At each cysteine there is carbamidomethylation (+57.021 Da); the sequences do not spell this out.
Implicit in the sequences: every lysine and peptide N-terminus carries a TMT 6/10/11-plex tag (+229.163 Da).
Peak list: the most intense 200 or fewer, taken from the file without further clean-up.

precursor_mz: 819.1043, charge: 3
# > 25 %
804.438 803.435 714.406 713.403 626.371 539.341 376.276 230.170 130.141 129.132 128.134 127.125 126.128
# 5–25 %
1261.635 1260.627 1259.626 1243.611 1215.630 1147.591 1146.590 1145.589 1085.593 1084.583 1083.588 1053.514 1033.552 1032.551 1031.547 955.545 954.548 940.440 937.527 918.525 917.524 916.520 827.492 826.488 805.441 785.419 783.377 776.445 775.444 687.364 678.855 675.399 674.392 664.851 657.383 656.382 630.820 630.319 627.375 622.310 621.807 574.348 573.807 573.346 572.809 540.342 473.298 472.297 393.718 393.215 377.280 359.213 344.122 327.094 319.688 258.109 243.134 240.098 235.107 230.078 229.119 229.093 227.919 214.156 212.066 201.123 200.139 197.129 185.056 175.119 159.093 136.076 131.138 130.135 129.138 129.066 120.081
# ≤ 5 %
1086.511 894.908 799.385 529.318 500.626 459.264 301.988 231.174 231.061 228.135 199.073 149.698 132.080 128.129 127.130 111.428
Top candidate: ELTTEIDNNIEQISSYK (99%)
Mods: only the fixed ones
Molecular formula: C101[13C]8H177N23[15N]2O38
Precursor mass error: +0.6 ppm
Cleavages seen: 16 of 16
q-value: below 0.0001
Source protein: Keratin, type I cytoskeletal 10 (KRT10, P13645)
Position in protein: 346-362
Ion assignments:
126.128 tag reporter
127.125 tag reporter
127.130 tag reporter
128.129 tag reporter
128.134 tag reporter
129.132 tag reporter
129.138 tag reporter
130.135 tag reporter
130.141 tag reporter
131.138 tag reporter
136.076 Y immonium
200.139 int. NI-CO
201.123 int. IS
228.135 int. NI
229.093 int. NN
229.119 int. ID
230.078 int. DN
230.170 cleaved tag
231.174 cleaved tag isotope
240.098 int. EQ-H2O
243.134 int. EI
258.109 int. EQ
344.122 int. DNN
359.213 b1
376.276 y1
377.280 y1 isotope
472.297 b2
473.298 b2 isotope
539.341 y2
540.342 y2 isotope
573.346 b3
626.371 y3
627.375 y3 isotope
656.382 b4-H2O
657.383 b4-H2O isotope
674.392 b4
675.399 b4 isotope
713.403 y4
714.406 y4 isotope
775.444 a5
776.445 a5 isotope
785.419 b5-H2O
803.435 b5
804.438 b5 isotope
805.441 b5 2nd isotope
826.488 y5
827.492 y5 isotope
916.520 b6
917.524 b6 isotope
918.525 b6 2nd isotope
937.527 y6-NH3
954.548 y6
955.545 y6 isotope
1031.547 b7
1032.551 b7 isotope
1033.552 b7 2nd isotope
1083.588 y7
1084.583 y7 isotope
1085.593 y7 2nd isotope
1145.589 b8
1259.626 b9

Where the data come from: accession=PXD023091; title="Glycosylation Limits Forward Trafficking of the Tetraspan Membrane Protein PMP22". This one is from Homo sapiens. Sample details: strain: HEK293; material: cell lysate; treatment: anti-myc co-immunoprecipitation (PMP22 bait); extract: anti-myc immunoprecipitate; method: TMT 6-plex, MudPIT LC-MS/MS. Peptides were produced with trypsin as the protease. Precursors were fragmented using HCD.